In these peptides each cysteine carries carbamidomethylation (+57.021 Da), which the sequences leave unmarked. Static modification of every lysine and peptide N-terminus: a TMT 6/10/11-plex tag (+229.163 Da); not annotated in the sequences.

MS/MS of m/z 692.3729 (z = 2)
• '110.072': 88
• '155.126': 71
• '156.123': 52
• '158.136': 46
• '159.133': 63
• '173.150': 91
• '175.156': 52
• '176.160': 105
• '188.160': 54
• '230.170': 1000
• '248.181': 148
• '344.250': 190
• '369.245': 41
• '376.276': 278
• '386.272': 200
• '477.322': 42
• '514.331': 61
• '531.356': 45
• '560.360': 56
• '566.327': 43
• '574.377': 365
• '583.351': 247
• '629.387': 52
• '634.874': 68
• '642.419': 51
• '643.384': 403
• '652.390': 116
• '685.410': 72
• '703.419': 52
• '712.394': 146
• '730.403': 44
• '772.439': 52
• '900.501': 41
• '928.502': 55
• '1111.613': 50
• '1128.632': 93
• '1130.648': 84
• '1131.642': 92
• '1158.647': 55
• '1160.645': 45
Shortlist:
1. RQS[+79.9663]EPTK 0.99
Elemental formula: C50[13C]8H101N14[15N]2O20P | Calculated mass: 1382.7325 Da | Error: -0.9 ppm | Share of listed intensity explained: 60% | Bonds covered: 6 of 6 | Species: Homo sapiens | Precursor neutral mass: 1382.731 Da
Marked peaks:
- 230.170: whole tag
- 376.276: y1
- 386.272: b1
- 477.322: y2
- 514.331: b2
- 574.377: y3
- 583.351: b3-H3PO4
- 643.384: parent-H3PO4++
- 685.410: y4-H2O
- 703.419: y4
- 712.394: b4-H3PO4
- 772.439: y5-H3PO4
- 900.501: y6-H3PO4

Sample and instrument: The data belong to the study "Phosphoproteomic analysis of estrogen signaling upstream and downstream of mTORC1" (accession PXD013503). This one is from Homo sapiens. Recorded for this sample: strain: MCF-7; material: cells; mixed conditions: estrogen; estrogen plus rapamycin. The instrument used was Q Exactive.